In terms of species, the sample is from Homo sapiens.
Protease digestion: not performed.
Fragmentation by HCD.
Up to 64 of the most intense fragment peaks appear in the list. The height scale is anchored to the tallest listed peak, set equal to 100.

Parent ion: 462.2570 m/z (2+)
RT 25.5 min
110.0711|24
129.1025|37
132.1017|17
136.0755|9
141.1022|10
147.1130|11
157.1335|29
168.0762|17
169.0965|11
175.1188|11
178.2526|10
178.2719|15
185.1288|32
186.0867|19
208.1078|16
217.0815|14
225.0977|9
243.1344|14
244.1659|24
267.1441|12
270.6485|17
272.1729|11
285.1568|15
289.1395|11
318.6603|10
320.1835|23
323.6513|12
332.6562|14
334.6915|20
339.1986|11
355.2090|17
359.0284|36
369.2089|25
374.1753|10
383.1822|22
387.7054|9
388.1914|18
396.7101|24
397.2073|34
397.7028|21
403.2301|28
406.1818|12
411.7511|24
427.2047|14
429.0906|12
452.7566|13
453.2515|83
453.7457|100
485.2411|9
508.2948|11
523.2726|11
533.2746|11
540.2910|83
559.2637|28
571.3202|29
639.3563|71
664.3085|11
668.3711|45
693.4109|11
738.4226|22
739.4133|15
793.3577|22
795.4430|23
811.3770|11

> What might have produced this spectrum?
QGVVHRDL
Estimated confidence: secure, 99%

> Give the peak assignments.
132.1017: y1; 403.2301: y3; 540.2910: y4; 270.6485: y4++; 639.3563: y5; 320.1835: y5++; 738.4226: y6; 795.4430: y7; 186.0867: b2; 285.1568: b3; 339.1986: b6++; 396.7101: b7++; 523.2726: y4-NH3; 168.0762: b2-H2O; 267.1441: b3-H2O; 387.7054: b7-H2O++; 388.1914: b7-NH3++; 453.2515: p-H2O++; 453.7457: p-NH3++; 110.0711: Imm-H

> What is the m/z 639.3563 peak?
m/z 639.3563 corresponds to y5, i.e. the last 5 residues (VHRDL), charge 1+.

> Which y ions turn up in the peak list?
y1, y3, y4, y5, y6 and y7.

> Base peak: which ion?
For m/z 453.7457, the assignment is p-NH3++: the whole peptide after loss of ammonia.